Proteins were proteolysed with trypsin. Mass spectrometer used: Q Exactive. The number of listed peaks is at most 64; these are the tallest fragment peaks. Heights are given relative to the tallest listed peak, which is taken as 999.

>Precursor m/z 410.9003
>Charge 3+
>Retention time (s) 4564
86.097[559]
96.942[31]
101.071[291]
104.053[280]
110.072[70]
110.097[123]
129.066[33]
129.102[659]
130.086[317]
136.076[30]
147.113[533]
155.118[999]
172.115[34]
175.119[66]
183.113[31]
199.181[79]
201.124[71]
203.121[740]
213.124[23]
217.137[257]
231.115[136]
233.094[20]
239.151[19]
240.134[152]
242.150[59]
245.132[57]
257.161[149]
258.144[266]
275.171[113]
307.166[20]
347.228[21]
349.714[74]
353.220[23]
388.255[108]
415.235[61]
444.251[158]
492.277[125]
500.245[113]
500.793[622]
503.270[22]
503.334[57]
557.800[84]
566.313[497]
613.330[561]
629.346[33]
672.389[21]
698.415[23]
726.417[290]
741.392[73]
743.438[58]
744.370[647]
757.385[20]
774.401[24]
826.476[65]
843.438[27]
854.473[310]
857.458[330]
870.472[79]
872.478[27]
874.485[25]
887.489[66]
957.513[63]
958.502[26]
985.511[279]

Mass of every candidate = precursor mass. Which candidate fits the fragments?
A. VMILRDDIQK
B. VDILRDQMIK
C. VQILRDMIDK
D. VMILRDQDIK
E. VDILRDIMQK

A: VMILRDDIQK.

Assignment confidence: very strong, 99%
Fragment matches: 147.113 is y1; 275.171 is y2; 388.255 is y3; 887.489 is y7; 444.251 is y7 2+; 500.793 is y8 2+; 566.313 is y9 2+; 231.115 is b2; 843.438 is b7; 129.102 is y1-H2O; 130.086 is y1-NH3; 257.161 is y2-H2O; 258.144 is y2-NH3; 757.385 is y6-NH3; 870.472 is y7-NH3; 492.277 is y8-NH3 2+; 557.800 is y9-NH3 2+; 203.121 is a2; 217.137 is internal MI-CO; 242.150 is internal IQ; 245.132 is internal MI; 500.245 is internal LRDD; 86.097 is imm(L/I); 101.071 is imm(Q); 104.053 is imm(M)